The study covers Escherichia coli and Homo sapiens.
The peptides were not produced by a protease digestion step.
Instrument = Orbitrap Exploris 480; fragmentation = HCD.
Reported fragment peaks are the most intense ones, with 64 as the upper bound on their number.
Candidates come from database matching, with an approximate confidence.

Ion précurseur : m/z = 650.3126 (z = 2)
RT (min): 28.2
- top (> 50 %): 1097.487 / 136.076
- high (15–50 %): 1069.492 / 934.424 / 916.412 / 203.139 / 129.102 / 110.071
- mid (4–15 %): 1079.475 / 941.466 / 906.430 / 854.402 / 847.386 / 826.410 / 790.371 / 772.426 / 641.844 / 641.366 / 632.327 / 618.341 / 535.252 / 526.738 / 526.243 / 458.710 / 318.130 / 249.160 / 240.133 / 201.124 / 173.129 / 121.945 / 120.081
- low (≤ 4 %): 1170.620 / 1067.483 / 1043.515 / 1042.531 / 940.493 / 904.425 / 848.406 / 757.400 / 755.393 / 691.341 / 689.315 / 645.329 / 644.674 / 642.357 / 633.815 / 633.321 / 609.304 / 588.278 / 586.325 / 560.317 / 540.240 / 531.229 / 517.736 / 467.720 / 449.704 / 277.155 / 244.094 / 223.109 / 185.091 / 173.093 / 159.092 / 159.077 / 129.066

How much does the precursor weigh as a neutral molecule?
Subtract 1.00728 from the m/z and multiply the result by 2: 1298.611 Da.

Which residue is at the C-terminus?
The residue is alanine (A).

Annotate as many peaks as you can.
y2 +IA = 203.139; b2 +GA = 129.066; b3 +D = 244.094; b6 +SRT = 588.278; b7 +T = 689.315; b8 +T = 790.371; b9 +G = 847.386; b10 +S = 934.424; b10++ = 467.720; b11 +Y = 1097.487; b10-H2O = 916.412; b10-H2O++ = 458.710; b11-H2O = 1079.475; b11-H2O++ = 540.240; a10 = 906.430; a11 = 1069.492; int. TG = 159.077; int. YI-CO = 249.160; int. YI = 277.155; immonium Y = 136.076

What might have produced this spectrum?
GADSRTTTGSYIA [0.99]

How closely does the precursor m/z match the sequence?
Expected m/z 650.3124; deviation +0.3 ppm.

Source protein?
Proteasome subunit beta type-6 (PSMB6, P28072, Homo sapiens), residues 49 to 61.

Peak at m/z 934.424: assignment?
Assignment for m/z 934.424: b10, i.e. the first 10 residues (GADSRTTTGS), charge 1+.

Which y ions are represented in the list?
y2.